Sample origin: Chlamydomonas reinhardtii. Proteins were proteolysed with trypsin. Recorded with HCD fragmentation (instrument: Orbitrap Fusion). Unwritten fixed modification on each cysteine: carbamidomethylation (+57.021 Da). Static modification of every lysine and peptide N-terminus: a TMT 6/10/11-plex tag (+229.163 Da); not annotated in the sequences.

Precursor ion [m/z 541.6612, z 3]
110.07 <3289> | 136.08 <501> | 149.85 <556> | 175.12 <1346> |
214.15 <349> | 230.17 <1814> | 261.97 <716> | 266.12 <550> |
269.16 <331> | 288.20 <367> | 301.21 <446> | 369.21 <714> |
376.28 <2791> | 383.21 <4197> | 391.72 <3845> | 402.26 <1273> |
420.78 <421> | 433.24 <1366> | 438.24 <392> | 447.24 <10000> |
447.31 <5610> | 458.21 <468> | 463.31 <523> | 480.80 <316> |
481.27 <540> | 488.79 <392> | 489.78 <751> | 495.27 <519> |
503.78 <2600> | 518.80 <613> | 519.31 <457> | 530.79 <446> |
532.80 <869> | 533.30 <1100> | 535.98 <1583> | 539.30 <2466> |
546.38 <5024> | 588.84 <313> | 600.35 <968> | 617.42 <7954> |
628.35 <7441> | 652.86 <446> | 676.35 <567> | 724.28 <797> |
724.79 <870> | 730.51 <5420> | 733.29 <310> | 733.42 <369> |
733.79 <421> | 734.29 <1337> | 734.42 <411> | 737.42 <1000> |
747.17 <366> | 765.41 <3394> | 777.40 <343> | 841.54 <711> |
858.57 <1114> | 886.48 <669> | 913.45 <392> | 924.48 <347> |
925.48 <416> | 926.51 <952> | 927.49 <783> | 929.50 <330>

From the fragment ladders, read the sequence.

A neutral mass of 1621.962 Da follows from the precursor at m/z 541.6612 with charge 3+.

y series, reading in from the C-terminus, initial value water plus a proton (19.018):
y1 376.28: +357.26 = K(+229.16)
y2 447.31: +71.03 = A
y3 546.38: +99.07 = V
y4 617.42: +71.04 = A
y5 730.51: +113.09 = L/I
y6 858.57: +128.06 = Q
MH+ exceeds the last y ion by 764.40, corresponding to an open gap

b series, read from the N-terminus, beginning at a proton (1.007):
b1 301.21: +300.20 = A with the terminal +229.16
b2 402.26: +101.05 = T
b4 628.35: +226.09 = a gap that could be E + P
b5 765.41: +137.06 = H

These steps get as far as AT(226.09 Da)HQLAVAK, leaving the gaps open. Each L may be isoleucine.

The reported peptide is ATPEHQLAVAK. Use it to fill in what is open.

- PE: calculated 226.095, observed 226.09
Total: 1621.956 Da calculated, 1621.962 Da from the precursor.

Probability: 99%
Annotated peaks: y1 = 376.28, y2 = 447.31, y3 = 546.38, y4 = 617.42, y5 = 730.51, y6 = 858.57, b1 = 301.21, b2 = 402.26, b4 = 628.35, b5 = 765.41, b5^2 = 383.21, b6^2 = 447.24, b7^2 = 503.78, b8^2 = 539.30, b9^2 = 588.84, y6-NH3 = 841.54, b6-H2O^2 = 438.24, b7-NH3^2 = 495.27, b8-NH3^2 = 530.79, a4 = 600.35, a5 = 737.42, precursor-NH3^3 = 535.98, internal HQ = 266.12, internal PEHQLA = 676.35, immonium H = 110.07, tag ion = 230.17